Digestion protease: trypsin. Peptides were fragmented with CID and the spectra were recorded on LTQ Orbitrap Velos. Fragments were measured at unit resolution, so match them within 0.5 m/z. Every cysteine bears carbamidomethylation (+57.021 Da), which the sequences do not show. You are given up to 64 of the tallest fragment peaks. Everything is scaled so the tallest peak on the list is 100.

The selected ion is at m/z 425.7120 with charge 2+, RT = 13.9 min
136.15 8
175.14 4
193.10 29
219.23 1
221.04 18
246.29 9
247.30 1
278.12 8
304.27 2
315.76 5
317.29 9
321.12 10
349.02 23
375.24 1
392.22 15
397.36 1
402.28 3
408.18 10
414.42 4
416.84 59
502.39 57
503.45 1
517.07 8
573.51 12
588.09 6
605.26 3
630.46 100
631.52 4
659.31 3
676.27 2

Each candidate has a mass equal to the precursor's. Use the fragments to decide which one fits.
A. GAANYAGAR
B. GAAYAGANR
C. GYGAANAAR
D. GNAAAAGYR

GYGAANAAR (C). Matched b and y fragment ions: 5 for A, 4 for B, 13 for C and 4 for D.

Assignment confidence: almost certain, 99%
Marked peaks: immonium Y 136.15, y1 175.14, a2 193.10, b2 221.04, y2 246.29, b3 278.12, y7(2+) 315.76, y3 317.29, a4 321.12, b4 349.02, a5 392.22, b5-18 402.28, y4-17 414.42, p-18(2+) 416.84, y5 502.39, y5 iso1 503.45, b6-17 517.07, y6 573.51, b7-17 588.09, b7 605.26, y7 630.46, y7 iso1 631.52, b8-17 659.31, b8 676.27